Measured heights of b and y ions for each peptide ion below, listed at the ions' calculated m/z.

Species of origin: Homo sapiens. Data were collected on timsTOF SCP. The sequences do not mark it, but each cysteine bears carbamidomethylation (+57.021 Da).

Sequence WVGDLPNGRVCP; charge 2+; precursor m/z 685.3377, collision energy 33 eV
286.155   88 = b2
458.203   20 = b4
571.287   49 = b5
588.292   54 = y5
702.335   41 = y6
799.388   47 = y7
912.472   79 = y8
1027.499   53 = y9
1084.520   100 = y10
1094.574   83 = b10
1183.589   28 = y11

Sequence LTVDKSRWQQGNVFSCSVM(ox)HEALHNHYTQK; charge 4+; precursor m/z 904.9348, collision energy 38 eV
215.139   100 = b2
650.344   87 = b11^2+
676.341   23 = y5
689.337   72 = y11^2+
790.384   34 = y6
830.434   84 = b14^2+
1052.970   88 = y17^2+

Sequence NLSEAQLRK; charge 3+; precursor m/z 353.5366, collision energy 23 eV
272.682   100 = y4^2+
303.214   55 = y2
308.200   60 = y5^2+
372.722   97 = y6^2+
416.238   92 = y7^2+
416.298   54 = y3
544.357   47 = y4
615.394   57 = y5
744.436   80 = y6

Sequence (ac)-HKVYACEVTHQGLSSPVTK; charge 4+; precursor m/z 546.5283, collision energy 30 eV
248.160   68 = y2
347.229   30 = y3
444.282   29 = y4
465.711   46 = b7^2+
527.288   56 = y10^2+
570.303   22 = b4
618.346   100 = y6
627.346   50 = y12^2+
641.341   34 = b5
691.867   52 = y13^2+
698.327   42 = b11^2+
731.430   29 = y7
788.451   40 = y8
807.401   31 = y15^2+
826.896   48 = b14^2+
870.412   56 = b15^2+
916.510   42 = y9
1130.530   16 = b9

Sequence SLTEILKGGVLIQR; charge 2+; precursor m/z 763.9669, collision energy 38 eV
302.171   16 = b3
303.178   19 = y2
416.262   16 = y3
431.214   24 = b4
529.346   13 = y4
544.298   52 = b5
628.414   22 = y5
657.382   43 = b6
685.436   35 = y6
742.457   100 = y7
785.477   12 = b7
842.498   2 = b8
870.552   28 = y8
983.636   26 = y9
998.588   12 = b10
1096.720   8 = y10
1111.672   7 = b11
1224.756   7 = b12

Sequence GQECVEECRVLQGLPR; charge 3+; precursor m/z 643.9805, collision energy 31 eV
285.672   22 = y5^2+
315.130   19 = b3
385.256   11 = y3
442.277   22 = y4
475.161   25 = b4
549.814   27 = y9^2+
570.336   36 = y5
574.229   15 = b5
574.727   16 = b9^2+
614.335   18 = y10^2+
624.261   22 = b10^2+
678.856   100 = y11^2+
683.420   22 = y6
703.272   16 = b6
728.390   19 = y12^2+
808.406   28 = y13^2+
832.314   18 = b7
872.927   77 = y14^2+
878.411   27 = b15^2+
1148.446   12 = b9

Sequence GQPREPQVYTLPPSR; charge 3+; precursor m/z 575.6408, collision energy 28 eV
359.204   17 = y3
446.735   71 = b8^2+
456.257   62 = y4
528.267   71 = b9^2+
569.341   63 = y5
578.791   100 = b10^2+
665.337   43 = b6
670.388   44 = y6
793.395   53 = b7
833.452   60 = y7
834.447   24 = y14^2+
892.464   58 = b8
932.520   29 = y8
1269.659   36 = b11

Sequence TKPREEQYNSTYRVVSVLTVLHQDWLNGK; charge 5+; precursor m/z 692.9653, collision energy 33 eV
431.261   84 = y4
499.246   100 = y8^2+
732.367   10 = y6
741.389   88 = b6
749.352   59 = b12^2+
860.426   50 = y7
997.485   51 = y8
1110.569   49 = y9

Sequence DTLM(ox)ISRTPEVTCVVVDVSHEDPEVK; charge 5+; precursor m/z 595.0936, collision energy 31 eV
246.181   100 = y2
330.166   28 = b3
472.277   52 = y4
477.201   50 = b4
577.770   83 = y10^2+
590.285   22 = b5
627.304   86 = y11^2+
676.838   84 = y12^2+
680.842   86 = b12^2+
716.346   51 = y6
853.405   41 = y7
934.466   36 = b8
940.437   45 = y8
1031.519   26 = b9
1154.532   62 = y10
1160.562   37 = b10

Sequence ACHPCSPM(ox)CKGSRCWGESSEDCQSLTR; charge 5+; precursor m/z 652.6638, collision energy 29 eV
276.167   44 = y2
389.251   72 = y3
440.203   50 = y7^2+
476.283   100 = y4
604.341   47 = y5
713.249   49 = b6
879.399   34 = y7
1248.466   65 = b21^2+

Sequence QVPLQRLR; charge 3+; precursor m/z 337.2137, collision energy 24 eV
286.685   11 = y4^2+
288.203   12 = y2
343.227   43 = y5^2+
391.753   100 = y6^2+
441.288   18 = y7^2+
444.304   6 = y3
572.363   15 = y4
685.447   14 = y5
782.500   2 = y6
835.515   5 = b7